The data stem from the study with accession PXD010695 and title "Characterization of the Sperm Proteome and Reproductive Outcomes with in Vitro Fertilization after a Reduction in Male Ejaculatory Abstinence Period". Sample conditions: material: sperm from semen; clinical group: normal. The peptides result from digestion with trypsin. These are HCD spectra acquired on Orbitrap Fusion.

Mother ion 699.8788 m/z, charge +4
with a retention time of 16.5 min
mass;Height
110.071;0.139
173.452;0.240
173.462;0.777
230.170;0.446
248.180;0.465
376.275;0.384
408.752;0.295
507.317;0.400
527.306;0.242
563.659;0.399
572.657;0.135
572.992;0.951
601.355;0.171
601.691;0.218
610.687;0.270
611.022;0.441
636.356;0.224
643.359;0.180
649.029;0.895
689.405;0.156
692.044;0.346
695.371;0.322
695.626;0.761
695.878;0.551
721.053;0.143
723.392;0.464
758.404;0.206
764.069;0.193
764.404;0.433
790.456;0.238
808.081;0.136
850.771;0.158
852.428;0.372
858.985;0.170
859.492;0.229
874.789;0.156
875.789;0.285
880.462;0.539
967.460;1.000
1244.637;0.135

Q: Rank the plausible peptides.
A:
  (+229.16)-NK(+229.16)DEK(+229.16)YNHIDESEMK(+229.16) (prob. 0.99)

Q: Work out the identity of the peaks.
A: imm H (110.071), whole tag (230.170), y1 (376.275), b3++ (408.752), y2 (507.317), b7+++ (527.306), b8+++ (572.992), b9+++ (610.687), b9+++ isotope (611.022), y3 (636.356), b10+++ (649.029), b11+++ (692.044), prec-H2O++++ (695.371), prec-NH3++++ (695.626), prec-NH3++++ isotope (695.878), b12+++ (721.053), y4 (723.392), b13+++ (764.069), b13+++ isotope (764.404), b7++ (790.456), y5 (852.428), b8++ (858.985), b8++ isotope (859.492), y6 (967.460)

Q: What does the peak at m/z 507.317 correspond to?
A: The peak at m/z 507.317 is y2: the last 2 residues (MK), charge 1+.

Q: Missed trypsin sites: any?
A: Missed cleavages: 2; C-terminal to K2 and K5.